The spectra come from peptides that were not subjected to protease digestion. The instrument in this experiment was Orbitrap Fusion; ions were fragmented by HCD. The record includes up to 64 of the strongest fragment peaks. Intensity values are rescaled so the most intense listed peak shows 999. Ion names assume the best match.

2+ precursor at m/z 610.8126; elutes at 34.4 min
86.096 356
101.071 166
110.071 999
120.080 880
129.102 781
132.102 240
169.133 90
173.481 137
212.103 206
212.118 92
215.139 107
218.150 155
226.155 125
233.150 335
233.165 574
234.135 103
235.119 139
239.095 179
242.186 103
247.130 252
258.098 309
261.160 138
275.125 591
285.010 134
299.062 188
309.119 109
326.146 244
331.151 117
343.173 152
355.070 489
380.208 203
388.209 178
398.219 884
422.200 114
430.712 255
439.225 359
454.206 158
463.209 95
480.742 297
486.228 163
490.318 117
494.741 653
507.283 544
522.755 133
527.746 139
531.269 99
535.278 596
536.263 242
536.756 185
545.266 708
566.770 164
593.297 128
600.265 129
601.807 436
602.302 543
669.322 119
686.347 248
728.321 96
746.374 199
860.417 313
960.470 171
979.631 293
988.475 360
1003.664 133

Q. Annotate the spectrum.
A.
mz,ion
132.102,y1 +L
233.150,y2 +T
686.347,y6
960.470,y8 +HH
261.160,b2 +FL
398.219,b3 +H
535.278,b4 +H
746.374,b6 +PN
860.417,b7 +N
430.712,b7²⁺
988.475,b8 +Q
494.741,b8²⁺
545.266,b9²⁺ +T
215.139,y2-H2O
669.322,y6-NH3
380.208,b3-H2O
422.200,b7-NH3²⁺
486.228,b8-NH3²⁺
536.263,b9-H2O²⁺
536.756,b9-NH3²⁺
233.165,a2
507.283,a4
601.807,parent-H2O²⁺
602.302,parent-NH3²⁺
212.103,internal PN
235.119,internal HP
247.130,internal HH-CO
275.125,internal HH
326.146,internal PNN
388.209,internal LHH
454.206,internal PNNQ
463.209,internal HPNN
86.096,imm. L/I
101.071,imm. Q
110.071,imm. H
120.080,imm. F

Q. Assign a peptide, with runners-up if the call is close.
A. FLHHPNNQTL [high]

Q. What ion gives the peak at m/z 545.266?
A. For m/z 545.266, the assignment is b9²⁺: the first 9 residues (FLHHPNNQT), charge 2+.